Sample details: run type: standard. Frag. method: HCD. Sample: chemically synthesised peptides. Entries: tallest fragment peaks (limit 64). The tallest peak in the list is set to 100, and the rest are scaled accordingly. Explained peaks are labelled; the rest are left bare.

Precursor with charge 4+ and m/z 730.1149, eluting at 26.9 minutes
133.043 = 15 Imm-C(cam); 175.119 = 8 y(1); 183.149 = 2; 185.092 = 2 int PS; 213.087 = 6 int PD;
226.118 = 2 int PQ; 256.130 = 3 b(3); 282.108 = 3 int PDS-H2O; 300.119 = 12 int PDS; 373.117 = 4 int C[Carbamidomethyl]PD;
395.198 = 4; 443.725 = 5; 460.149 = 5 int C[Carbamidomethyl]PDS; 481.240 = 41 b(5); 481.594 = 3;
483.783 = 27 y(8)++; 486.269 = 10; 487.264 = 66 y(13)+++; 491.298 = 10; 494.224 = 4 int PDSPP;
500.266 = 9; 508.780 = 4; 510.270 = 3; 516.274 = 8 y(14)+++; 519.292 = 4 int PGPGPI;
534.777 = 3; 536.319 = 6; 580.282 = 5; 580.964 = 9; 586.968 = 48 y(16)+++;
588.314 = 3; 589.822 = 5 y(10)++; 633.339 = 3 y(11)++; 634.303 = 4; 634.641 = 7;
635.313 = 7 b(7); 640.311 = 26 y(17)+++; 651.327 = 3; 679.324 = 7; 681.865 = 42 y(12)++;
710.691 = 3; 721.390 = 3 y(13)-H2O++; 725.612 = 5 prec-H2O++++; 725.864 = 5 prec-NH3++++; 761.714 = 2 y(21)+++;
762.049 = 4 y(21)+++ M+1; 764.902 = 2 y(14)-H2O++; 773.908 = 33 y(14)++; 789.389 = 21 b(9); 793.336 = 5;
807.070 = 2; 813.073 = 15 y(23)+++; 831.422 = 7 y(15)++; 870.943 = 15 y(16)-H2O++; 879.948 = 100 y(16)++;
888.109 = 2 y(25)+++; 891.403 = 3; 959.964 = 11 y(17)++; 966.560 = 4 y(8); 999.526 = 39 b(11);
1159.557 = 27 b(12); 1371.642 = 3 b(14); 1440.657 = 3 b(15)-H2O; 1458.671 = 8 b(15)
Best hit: APSPQPGPGPIC[Carbamidomethyl]PDSPPSPDPTRPPSRR
Certainty: highly likely
Mods: carbamidomethylation on C12
Matched intensity: 85%